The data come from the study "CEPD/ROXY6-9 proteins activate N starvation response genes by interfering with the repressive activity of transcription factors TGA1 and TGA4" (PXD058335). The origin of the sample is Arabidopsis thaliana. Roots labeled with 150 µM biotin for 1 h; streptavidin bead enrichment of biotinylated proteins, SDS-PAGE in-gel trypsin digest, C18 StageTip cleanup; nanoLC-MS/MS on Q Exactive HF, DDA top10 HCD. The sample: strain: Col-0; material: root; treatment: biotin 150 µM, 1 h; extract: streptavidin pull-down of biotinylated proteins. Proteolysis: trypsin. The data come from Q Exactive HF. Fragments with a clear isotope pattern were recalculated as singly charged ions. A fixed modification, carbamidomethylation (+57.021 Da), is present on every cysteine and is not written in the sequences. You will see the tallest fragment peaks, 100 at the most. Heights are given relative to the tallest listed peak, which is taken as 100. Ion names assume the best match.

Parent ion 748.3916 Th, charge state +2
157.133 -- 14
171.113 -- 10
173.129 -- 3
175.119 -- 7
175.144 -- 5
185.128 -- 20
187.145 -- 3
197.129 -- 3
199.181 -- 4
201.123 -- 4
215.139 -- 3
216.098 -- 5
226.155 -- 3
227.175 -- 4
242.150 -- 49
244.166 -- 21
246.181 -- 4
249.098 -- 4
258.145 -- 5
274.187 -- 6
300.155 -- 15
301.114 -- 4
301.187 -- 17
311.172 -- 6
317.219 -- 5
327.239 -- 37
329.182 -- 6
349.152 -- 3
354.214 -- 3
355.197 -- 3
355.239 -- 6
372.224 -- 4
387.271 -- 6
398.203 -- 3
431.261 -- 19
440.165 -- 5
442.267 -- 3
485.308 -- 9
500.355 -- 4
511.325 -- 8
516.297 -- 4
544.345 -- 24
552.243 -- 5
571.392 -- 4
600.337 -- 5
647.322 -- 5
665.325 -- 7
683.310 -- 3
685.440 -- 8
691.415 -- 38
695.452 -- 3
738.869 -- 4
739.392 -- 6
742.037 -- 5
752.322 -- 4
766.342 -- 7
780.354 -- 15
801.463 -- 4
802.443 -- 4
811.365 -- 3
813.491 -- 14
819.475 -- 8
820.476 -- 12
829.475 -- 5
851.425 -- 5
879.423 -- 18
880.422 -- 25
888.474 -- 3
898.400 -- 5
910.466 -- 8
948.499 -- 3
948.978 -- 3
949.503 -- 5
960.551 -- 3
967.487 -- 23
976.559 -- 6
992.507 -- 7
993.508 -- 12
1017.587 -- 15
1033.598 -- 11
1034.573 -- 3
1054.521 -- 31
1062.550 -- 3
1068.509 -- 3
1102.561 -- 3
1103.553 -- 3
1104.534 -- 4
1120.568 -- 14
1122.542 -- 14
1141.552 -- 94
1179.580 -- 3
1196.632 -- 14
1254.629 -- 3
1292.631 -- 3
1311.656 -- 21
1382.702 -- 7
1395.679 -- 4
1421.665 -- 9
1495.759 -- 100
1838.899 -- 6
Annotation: none made
Peptide matches: no reliable match